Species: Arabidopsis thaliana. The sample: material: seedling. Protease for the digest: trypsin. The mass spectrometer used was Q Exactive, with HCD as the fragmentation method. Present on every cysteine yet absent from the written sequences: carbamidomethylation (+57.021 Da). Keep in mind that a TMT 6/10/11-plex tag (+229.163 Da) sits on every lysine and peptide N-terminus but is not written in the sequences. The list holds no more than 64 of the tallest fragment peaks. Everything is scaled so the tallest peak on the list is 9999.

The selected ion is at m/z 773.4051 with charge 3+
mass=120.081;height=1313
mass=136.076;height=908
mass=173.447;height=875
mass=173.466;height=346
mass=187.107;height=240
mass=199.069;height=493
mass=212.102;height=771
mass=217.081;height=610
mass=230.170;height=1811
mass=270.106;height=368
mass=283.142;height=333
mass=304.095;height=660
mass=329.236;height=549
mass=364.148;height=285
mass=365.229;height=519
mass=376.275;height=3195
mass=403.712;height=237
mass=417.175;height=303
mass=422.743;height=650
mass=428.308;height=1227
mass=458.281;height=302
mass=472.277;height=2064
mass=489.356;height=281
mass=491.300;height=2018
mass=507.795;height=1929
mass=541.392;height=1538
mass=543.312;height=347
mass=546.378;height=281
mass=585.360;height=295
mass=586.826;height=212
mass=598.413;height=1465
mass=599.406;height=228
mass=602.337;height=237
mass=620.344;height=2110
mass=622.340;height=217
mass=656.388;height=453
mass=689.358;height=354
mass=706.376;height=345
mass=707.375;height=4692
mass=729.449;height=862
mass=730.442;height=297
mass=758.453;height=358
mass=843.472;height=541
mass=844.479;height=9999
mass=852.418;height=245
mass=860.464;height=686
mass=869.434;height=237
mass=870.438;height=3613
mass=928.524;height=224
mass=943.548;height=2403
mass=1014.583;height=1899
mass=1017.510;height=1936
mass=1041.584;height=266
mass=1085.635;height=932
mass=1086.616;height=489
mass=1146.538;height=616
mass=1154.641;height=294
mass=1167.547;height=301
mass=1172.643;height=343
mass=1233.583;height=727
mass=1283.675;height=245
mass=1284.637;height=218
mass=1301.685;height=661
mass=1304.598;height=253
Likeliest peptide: VVIGMDVAASEFYSEDK
Estimated confidence: firm, 99%
Other possibilities: none in contention
Modifications: only the fixed ones | Chemical formula: C98[13C]8H166N20[15N]2O33S | Share of listed intensity explained: 76% | Backbone bonds with an ion: 16 of 16 | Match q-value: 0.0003 | Observed mass: 2317.193 Da
Identified fragments: imm F at 120.081, imm Y at 136.076, int(SE-H2O) at 199.069, int(SE) at 217.081, whole tag at 230.170, int(GMD) at 304.095, b1 at 329.236, int(SEF) at 364.148, y1 at 376.275, b2 at 428.308, y2 at 491.300, b3 at 541.392, b4 at 598.413, y3-H2O at 602.337, y3 at 620.344, y4-H2O at 689.358, y4 at 707.375, b5 at 729.449, b6 at 844.479, y5-H2O at 852.418, y5 at 870.438, b7 at 943.548, b8 at 1014.583, y6 at 1017.510, b9 at 1085.635, y7 at 1146.538, b10-H2O at 1154.641, b10 at 1172.643, y8 at 1233.583, b11-H2O at 1283.675, b11 at 1301.685, y9 at 1304.598